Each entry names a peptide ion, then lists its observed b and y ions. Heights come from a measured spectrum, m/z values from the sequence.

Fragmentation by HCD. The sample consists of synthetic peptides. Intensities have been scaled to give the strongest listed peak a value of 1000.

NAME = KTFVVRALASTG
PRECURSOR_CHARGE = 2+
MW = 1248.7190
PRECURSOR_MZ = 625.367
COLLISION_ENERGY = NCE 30
m/e RelativeIntensity Ion
177.087 348 y2
230.150 288 b2
264.119 121 y3
335.156 30 y4
377.218 45 b3
458.292 136 b8++
476.287 76 b4
493.811 227 b9++
537.327 242 b10++
575.355 30 b5
587.851 182 b11++
675.378 182 y7
731.456 45 b6
774.447 348 y8
802.493 30 b7
873.515 394 y9
915.577 167 b8
986.615 212 b9
1020.584 1000 y10
1073.647 182 b10
1121.631 1000 y11

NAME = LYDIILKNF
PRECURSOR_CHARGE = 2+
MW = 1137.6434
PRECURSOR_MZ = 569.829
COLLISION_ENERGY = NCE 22
m/e RelativeIntensity Ion
166.086 160 y1
277.155 490 b2
280.129 210 y2
392.182 570 b3
408.224 300 y3
487.289 60 b8++
505.266 330 b4
513.287 50 y8++
521.308 430 y4
618.350 270 b5
634.392 560 y5
731.434 160 b6
747.476 230 y6
859.529 80 b7
862.503 1000 y7
973.572 160 b8
1025.567 150 y8

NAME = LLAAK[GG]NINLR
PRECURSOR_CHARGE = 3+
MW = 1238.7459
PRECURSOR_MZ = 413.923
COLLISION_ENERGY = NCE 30
m/e RelativeIntensity Ion
175.119 400 y1
227.175 320 b2
288.203 220 y2
402.246 640 y3
436.259 250 y6++
471.778 190 y7++
507.296 180 y8++
515.330 440 y4
563.838 60 y9++
611.388 140 b5
629.373 1000 y5
871.511 170 y6
942.548 110 y7
1013.585 50 y8

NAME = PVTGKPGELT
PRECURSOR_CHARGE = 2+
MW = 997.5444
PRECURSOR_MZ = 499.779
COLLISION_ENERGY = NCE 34
m/e RelativeIntensity Ion
120.066 230 y1
197.128 470 b2
233.150 60 y2
298.176 90 b3
355.198 10 b4
383.708 50 b8++
440.250 110 b9++
483.293 50 b5
516.266 560 y5
644.361 40 y6
701.383 150 y7
766.409 60 b8
802.430 1000 y8
879.493 30 b9
901.499 240 y9

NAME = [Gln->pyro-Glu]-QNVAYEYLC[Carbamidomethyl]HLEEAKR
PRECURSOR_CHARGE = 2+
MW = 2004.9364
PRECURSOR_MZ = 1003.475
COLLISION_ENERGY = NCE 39
m/e RelativeIntensity Ion
175.119 260 y1
226.082 80 b2
303.214 40 y2
325.151 1000 b3
374.251 160 y3
396.188 770 b4
503.294 150 y4
521.759 30 y8++
559.251 150 b5
578.301 10 y9++
632.336 160 y5
659.832 20 y10++
688.294 80 b6
745.420 180 y6
851.357 20 b7
882.479 190 y7
964.441 10 b8
1042.510 280 y8
1155.594 180 y9
1318.657 180 y10
1447.700 120 y11
1610.763 70 y12
1681.800 30 y13